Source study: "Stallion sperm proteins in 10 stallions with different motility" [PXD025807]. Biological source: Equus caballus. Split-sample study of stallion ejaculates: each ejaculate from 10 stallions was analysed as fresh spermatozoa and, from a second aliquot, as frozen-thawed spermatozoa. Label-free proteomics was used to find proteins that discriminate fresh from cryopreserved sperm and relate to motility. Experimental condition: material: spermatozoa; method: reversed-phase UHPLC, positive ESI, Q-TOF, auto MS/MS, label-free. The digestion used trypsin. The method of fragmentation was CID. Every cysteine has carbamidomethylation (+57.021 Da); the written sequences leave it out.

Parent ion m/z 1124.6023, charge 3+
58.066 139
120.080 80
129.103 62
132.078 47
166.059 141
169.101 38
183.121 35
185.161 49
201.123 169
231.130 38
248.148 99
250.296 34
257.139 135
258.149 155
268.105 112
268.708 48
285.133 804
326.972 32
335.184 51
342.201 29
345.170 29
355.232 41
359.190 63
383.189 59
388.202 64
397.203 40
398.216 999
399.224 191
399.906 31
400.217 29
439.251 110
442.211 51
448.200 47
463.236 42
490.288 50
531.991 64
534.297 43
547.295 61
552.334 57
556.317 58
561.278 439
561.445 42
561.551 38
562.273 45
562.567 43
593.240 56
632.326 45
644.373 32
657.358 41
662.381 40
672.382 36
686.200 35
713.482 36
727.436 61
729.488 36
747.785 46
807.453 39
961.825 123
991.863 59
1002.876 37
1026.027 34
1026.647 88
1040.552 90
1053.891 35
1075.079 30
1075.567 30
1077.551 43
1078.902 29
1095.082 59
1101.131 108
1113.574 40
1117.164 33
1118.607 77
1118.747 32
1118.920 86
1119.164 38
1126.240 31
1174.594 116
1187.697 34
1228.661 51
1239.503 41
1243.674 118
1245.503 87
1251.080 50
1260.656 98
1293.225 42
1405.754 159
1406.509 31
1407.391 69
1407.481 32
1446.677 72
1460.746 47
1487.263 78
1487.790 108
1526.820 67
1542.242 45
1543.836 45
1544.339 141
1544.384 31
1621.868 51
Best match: FHLYPEVIIAFWYRTIVGLMN(+0.98)FIGLETK, fair, 65%
Neutral mass: 3370.785 Da
Annotation: immonium F at 120.080 | y1-H2O at 129.103 | y2-NH3 at 231.130 | a2 at 257.139 | b2 at 285.133 | int EVI at 342.201 | y3-H2O at 359.190 | b3 at 398.216 | int PEVI at 439.251 | y4 at 490.288 | int YRTI at 534.297 | int PEVII at 552.334 | b4 at 561.278 | y7 at 807.453 | b17²⁺ at 1075.079 | y18²⁺ at 1095.082 | p-H2O³⁺ at 1118.607 | p-NH3³⁺ at 1118.920 | y21²⁺ at 1243.674 | y22²⁺ at 1293.225 | y25²⁺ at 1487.790 | y26²⁺ at 1544.339